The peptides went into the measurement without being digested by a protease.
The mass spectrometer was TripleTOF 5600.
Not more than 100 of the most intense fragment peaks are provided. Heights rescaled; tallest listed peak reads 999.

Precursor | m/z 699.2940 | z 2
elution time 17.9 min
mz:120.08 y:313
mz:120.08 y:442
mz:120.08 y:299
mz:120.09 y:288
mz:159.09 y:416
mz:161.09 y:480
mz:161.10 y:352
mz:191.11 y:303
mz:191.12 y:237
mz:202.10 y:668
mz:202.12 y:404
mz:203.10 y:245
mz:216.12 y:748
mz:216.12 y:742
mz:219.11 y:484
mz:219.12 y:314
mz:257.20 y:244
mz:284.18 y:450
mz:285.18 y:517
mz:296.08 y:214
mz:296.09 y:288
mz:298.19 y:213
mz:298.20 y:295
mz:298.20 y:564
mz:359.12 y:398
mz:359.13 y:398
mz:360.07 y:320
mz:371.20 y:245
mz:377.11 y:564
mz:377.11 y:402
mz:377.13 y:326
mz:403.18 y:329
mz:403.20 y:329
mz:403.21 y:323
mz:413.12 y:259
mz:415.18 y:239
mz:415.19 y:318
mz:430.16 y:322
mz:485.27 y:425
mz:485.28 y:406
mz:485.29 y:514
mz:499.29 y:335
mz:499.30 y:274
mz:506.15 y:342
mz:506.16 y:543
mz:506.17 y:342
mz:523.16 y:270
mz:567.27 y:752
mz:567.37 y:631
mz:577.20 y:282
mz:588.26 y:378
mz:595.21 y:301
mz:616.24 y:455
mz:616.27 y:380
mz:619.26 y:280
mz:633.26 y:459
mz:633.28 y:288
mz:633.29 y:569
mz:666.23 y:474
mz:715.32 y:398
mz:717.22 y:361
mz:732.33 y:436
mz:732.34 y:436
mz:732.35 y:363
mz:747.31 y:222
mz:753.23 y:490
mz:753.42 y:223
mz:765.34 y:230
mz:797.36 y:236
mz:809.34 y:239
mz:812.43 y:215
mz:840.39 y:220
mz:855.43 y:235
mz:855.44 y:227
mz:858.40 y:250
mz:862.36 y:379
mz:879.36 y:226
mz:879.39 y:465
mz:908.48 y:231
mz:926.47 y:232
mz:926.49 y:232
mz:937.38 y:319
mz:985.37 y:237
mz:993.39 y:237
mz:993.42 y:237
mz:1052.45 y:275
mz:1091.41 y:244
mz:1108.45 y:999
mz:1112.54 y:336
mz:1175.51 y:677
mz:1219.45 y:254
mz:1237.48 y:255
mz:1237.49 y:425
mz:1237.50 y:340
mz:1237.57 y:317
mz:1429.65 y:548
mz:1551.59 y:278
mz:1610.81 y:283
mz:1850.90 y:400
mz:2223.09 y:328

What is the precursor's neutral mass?
The expression (m/z − 1.00728) × 2 evaluates to 1396.573 Da.

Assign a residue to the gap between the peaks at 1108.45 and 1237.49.
Here the gap is 129.04, a match for glutamate (E) with its residue mass of 129.04.

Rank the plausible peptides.
FANGGWVM[+15.9949]NDEAA
Match probability: 99%

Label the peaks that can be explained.
120.08 -> F immonium, 159.09 -> W immonium, 161.10 -> y_2, 191.12 -> a_2, 219.11 -> b_2, 633.28 -> b_6, 666.23 -> y_6, 715.32 -> b_7-NH3, 732.34 -> b_7, 862.36 -> b_8-NH3, 879.39 -> b_8, 993.42 -> b_9, 1091.41 -> b_10-NH3, 1108.45 -> b_10, 1237.49 -> b_11

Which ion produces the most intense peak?
The signal at m/z 1108.45 is annotated b_10: the first 10 residues (FANGGWVMND), charge 1+.

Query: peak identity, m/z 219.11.
m/z 219.11 is labelled b_2, which refers to the first 2 residues (FA), charge 1+.

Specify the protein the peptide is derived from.
Lysosomal alpha-mannosidase (MAN2B1, O00754), residues 150 to 162.